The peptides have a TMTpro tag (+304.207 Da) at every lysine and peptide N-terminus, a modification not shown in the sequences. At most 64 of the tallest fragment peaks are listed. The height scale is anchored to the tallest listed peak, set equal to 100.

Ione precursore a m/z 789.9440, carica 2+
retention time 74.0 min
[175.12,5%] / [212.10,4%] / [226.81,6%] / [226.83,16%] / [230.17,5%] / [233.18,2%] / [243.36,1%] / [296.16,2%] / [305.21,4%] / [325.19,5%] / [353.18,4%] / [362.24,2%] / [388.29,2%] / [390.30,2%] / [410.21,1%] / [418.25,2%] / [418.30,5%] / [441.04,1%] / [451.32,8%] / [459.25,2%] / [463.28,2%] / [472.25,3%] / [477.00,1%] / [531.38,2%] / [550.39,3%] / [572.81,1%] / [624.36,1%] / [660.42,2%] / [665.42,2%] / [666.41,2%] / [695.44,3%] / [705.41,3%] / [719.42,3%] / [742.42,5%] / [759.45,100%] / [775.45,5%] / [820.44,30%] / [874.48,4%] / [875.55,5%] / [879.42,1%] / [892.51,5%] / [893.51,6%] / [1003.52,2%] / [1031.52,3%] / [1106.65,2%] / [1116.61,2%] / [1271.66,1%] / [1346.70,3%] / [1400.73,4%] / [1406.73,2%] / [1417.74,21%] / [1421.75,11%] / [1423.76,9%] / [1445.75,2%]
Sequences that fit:
- GTLEDPNLFIR - very strong, 99%
PTMs: only the fixed ones
Calculated monoisotopic mass: 1577.8738 Da
Explained intensity: 53%
Cleavages seen: 7 of 10
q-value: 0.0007
Neutral mass: 1577.873 Da
Peak annotations: y1 = 175.12, int PN = 212.10, tag ion = 305.21, int PNL = 325.19, b1 = 362.24, y3-17 = 418.25, b2 = 463.28, int PNLF = 472.25, b4 = 705.41, y6-17 = 742.42, y6 = 759.45, b5 = 820.44, y7 = 874.48, y8 = 1003.52, b7 = 1031.52, y9 = 1116.61

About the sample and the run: Cleaved with trypsin. Instrument for these spectra: Orbitrap Fusion Lumos.